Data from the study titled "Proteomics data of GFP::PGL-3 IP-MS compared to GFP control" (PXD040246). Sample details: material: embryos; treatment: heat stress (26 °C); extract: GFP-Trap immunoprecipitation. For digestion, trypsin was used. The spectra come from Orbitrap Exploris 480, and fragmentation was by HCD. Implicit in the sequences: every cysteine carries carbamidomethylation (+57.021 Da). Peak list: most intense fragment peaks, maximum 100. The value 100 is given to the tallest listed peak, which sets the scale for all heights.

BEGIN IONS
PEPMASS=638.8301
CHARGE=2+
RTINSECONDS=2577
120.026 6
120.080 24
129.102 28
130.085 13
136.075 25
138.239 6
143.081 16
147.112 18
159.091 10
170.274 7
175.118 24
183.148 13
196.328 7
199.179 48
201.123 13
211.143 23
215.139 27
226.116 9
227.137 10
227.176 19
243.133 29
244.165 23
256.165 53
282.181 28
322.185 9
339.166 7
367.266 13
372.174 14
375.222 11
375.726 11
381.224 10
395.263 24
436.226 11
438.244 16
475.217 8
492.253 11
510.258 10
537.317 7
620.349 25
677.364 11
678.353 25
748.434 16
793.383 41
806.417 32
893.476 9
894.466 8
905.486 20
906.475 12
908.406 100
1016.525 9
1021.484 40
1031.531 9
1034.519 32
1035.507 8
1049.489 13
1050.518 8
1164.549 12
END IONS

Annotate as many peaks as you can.
Imm-F 120.080 | y1 175.118 | a2 215.139 | b2 243.133 | b3 372.174 | y3 436.226 | y5 677.364 | y6 806.417 | y7 905.486 | y8-H2O 1016.525 | y8 1034.519

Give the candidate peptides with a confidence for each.
IEEVEQLFNR
P(correct): 0.99

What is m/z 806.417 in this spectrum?
The peak at m/z 806.417 is the ion y6, which here means the last 6 residues (EQLFNR), charge 1+.

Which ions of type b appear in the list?
b2 and b3.

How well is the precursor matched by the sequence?
Since the calculated m/z is 638.8302, the error works out to -0.2 ppm.

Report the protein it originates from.
RING-type domain-containing protein (C32D5.11, Q18355), residues 622 to 631.